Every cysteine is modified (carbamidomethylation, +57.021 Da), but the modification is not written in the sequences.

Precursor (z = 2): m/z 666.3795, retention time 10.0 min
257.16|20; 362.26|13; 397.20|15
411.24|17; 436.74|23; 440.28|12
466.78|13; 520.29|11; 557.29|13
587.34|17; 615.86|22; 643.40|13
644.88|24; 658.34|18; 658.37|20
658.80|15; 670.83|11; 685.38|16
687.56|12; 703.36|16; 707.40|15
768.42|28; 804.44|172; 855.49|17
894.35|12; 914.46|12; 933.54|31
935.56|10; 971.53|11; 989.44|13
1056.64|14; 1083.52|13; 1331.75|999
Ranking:
- TGLQKPSSATLTK (confidence 99%)
Modifications: none
Formula: C57H102N16O20
Precursor mass error: -0.9 ppm
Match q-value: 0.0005
Order taken from the database: L3-Q4, S7-T10, L11-K13
Matched peaks: y9 2+ 466.78, y11 2+ 587.34, y12 2+ 615.86, y7 707.40, y8 804.44, b10 971.53, prec 1331.75

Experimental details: The sample comes from Nicotiana benthamiana. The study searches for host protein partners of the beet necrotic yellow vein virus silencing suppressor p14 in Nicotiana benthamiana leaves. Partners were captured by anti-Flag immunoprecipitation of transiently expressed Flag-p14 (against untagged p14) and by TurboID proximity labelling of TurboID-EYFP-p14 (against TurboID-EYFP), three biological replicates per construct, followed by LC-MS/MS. Sample details: material: leaf; treatment: TurboID-EYFP-p14 (bait); extract: streptavidin enrichment of biotinylated proteins; dose: 200 µM biotin; time: 40 h post-infiltration plus 6 h biotin; method: timsTOF Pro 2, DDA. Proteins were proteolysed with trypsin.